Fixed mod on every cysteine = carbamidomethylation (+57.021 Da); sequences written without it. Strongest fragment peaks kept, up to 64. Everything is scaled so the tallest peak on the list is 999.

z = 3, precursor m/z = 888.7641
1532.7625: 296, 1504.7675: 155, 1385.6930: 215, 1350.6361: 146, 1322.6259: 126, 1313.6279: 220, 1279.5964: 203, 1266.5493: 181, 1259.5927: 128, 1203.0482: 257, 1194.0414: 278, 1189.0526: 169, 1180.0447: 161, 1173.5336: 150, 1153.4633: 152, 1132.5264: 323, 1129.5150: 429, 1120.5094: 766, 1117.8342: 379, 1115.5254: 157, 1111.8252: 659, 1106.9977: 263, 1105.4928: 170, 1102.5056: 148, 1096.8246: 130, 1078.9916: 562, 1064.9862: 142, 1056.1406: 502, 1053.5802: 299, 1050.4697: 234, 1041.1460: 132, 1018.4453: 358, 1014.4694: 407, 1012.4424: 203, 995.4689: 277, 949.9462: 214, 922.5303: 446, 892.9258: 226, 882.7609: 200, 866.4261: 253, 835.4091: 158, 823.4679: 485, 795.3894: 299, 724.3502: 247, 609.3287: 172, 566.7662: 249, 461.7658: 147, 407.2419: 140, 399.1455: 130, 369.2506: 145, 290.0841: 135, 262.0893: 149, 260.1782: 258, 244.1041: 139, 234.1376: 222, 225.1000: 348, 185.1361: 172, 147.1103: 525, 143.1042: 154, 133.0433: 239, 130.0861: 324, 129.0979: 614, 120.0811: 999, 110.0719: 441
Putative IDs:
  LVRPE[Methyl]VDVMCTAFHDNEETFLK (40%)
  LVRPEVD[Methyl]VMCTAFHDNEETFLK (25%)
  LVR[Methyl]PEVDVMCTAFHDNEETFLK (20%)
The fragments leave the site open.
Protein match: Albumin (ALB, P02768)
Location: 139-160
Species: Homo sapiens
What each peak is, assuming the first: y(1) 147.1103, y(8) 995.4689, y(9) 1132.5264, y(9)++ 566.7662, y(10) 1279.5964, y(11) 1350.6361, b(3)++ 185.1361, b(7) 823.4679, b(8) 922.5303, b(9) 1053.5802, b(12) 1385.6930, b(13) 1532.7625, b(14)++ 835.4091, b(15)++ 892.9258, b(16)++ 949.9462, b(17)++ 1014.4694, b(18)++ 1078.9916, b(19)++ 1129.5150, b(20)++ 1203.0482, b(21)++ 1259.5927, y(1)-NH3 130.0861, b(19)-H2O++ 1120.5094, b(20)-H2O++ 1194.0414, a(13) 1504.7675, precursor-H2O+++ 882.7609, imm(H) 110.0719, imm(F) 120.0811, imm(C(cam)) 133.0433

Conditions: The sample was prepared from Homo sapiens. The sample: material: amniotic fluid. Proteins were cut into peptides with trypsin. Recorded on Orbitrap Exploris 480.